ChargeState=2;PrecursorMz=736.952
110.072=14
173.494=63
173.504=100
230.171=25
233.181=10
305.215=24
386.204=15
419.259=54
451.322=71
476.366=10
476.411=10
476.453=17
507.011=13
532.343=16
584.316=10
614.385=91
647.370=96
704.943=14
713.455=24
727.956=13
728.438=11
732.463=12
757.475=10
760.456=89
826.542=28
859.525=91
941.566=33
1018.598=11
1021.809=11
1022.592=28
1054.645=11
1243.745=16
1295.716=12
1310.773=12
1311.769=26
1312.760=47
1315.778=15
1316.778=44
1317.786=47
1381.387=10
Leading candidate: (tmtpro)-NIDLVYK(tmtpro)
ID confidence: very high
Monoisotopic mass: 1471.8896 Da
Bonds covered: 6 of 6
Organism: Mus musculus
Assignments: 305.215 is cleaved tag, 419.259 is b1, 451.322 is y1, 532.343 is b2, 614.385 is y2, 647.370 is b3, 713.455 is y3, 727.956 is parent-H2O 2+, 728.438 is parent-NH3 2+, 732.463 is a4, 760.456 is b4, 826.542 is y4, 859.525 is b5, 941.566 is y5, 1022.592 is b6, 1054.645 is y6

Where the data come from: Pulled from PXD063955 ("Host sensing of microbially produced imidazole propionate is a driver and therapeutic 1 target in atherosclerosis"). Biological source: Mus musculus. The sample was digested using trypsin. The measurements used Orbitrap Fusion as the mass spectrometer and HCD for fragmentation.